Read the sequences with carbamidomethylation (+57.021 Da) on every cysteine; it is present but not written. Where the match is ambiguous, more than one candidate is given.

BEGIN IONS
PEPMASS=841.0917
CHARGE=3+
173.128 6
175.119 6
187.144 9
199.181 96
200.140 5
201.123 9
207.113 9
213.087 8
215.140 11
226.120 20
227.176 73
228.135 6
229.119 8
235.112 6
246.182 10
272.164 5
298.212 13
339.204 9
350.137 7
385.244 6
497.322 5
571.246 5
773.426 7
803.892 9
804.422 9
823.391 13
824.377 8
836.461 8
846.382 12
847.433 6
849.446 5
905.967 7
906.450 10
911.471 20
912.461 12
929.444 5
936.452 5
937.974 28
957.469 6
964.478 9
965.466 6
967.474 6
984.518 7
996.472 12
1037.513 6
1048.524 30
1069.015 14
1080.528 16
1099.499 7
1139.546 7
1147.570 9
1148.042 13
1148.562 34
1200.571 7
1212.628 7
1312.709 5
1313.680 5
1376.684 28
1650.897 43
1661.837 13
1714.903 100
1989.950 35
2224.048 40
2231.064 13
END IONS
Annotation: 173.128 [y3^2] | 187.144 [int LT-CO] | 199.181 [a2] | 200.140 [int QV-CO] | 215.140 [int LT] | 226.120 [int PQ] | 227.176 [b2] | 228.135 [int QV] | 246.182 [y2] | 298.212 [b3] | 339.204 [int PQL] | 350.137 [int SFD] | 385.244 [b4] | 849.446 [y15-NH3^2] | 905.967 [y16-CH4SO^2] | 911.471 [y8] | 929.444 [y16-NH3^2] | 937.974 [y16^2] | 1048.524 [y9] | 1069.015 [y18^2] | 1139.546 [y20-NH3^2] | 1148.042 [y20^2] | 1376.684 [y12] | 1650.897 [y15-CH4SO] | 1714.903 [y15] | 1989.950 [y17] | 2224.048 [y19]
Rank 1: LLASFDCPQLTQVHGFTNM[+15.9949]VVK
Est. probability: 99%
Mods: oxidation on M19
Formula: C112H177N29O33S2
Calculated monoisotopic mass: 2520.2505 Da
Precursor mass error: +1.1 ppm
Share of listed intensity explained: 66%
Cleavages seen: 11 of 21
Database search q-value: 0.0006
Neutral mass: 2520.253 Da
Order not fixed by the main ion series: P8-L10, T11-V13, G15-M19, V21-K22

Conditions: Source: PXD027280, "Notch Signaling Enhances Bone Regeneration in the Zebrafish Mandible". Biological source: Danio rerio. Sample details: material: regenerating mandible tissue. Peptides were generated by digestion with trypsin. Mass spectrometer used: Q Exactive HF. The software merged each recognised isotope cluster into one peak at charge 1.